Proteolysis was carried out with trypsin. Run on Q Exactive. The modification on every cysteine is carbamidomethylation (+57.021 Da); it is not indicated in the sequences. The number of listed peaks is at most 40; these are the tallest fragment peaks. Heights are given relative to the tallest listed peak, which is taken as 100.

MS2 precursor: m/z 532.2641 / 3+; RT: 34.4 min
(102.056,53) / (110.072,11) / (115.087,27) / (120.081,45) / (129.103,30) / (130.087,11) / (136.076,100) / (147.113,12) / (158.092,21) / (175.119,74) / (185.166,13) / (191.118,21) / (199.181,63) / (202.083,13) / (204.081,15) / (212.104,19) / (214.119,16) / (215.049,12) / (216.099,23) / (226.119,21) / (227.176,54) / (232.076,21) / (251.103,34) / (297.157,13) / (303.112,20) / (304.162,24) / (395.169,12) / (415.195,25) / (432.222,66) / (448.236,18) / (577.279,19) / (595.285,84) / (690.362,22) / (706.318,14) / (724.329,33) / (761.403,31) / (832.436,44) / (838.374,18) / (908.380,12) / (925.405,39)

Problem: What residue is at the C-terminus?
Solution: R, that is, arginine.

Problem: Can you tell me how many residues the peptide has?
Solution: Its length is 13 residues.

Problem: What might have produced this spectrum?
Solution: ILVNTESNEYQER - 0.99

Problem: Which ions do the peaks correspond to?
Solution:
- imm(Y), 136.076
- y4+, 595.285
- y1+, 175.119
- y3+, 432.222
- a2+, 199.181
- b2+, 227.176
- imm(E), 102.056
- y7+, 925.405
- y5+, 724.329
- y3-NH3+, 415.195
- y2+, 304.162
- int. NT, 216.099
- y1-NH3+, 158.092
- y4-H2O+, 577.279
- y6+, 838.374
- int. VN, 214.119
- y5-H2O+, 706.318
- int. SN, 202.083
- y7-NH3+, 908.380

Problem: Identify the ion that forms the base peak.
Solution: m/z 136.076 is identified as imm(Y), representing the immonium ion of tyrosine.